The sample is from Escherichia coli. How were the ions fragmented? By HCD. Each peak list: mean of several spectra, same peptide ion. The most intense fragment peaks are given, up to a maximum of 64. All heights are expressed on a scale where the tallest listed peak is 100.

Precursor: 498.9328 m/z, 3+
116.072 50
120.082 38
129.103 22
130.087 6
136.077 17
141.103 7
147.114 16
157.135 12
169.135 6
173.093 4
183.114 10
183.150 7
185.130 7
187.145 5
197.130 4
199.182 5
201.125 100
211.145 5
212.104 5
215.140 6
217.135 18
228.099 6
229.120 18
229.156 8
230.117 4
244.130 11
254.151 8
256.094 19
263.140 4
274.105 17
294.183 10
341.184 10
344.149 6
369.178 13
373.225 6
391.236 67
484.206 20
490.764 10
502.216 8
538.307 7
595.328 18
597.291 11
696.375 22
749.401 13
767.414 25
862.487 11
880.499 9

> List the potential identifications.
- DLDGTILATGFPFK | firm

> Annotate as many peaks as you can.
120.082 imm. F; 129.103 y1-H2O; 130.087 y1-NH3; 147.114 y1; 157.135 internal LA-CO; 173.093 internal AT; 185.130 internal LA; 187.145 internal TI-CO; 197.130 internal TI-H2O; 201.125 a2; 212.104 internal ATG-H2O; 215.140 internal TI; 229.120 b2; 230.117 internal ATG; 256.094 internal DGT-H2O; 274.105 internal DGT; 294.183 y2; 344.149 b3; 373.225 y3-H2O; 391.236 y3; 484.206 b5-H2O; 502.216 b5; 538.307 y4; 595.328 y5; 597.291 b6-H2O; 696.375 y6; 749.401 y7-H2O; 767.414 y7; 862.487 y8-H2O; 880.499 y8

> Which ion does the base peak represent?
For m/z 201.125, the assignment is a2: the first 2 residues (DL), charge 1+, minus CO.

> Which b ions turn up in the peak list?
b2, b3 and b5.

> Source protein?
Nus factor SuhB (suhB, P0ADG4), residues 147 to 160.

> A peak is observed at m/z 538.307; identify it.
m/z 538.307 is assigned as y4, that is, the last 4 residues (FPFK), charge 1+.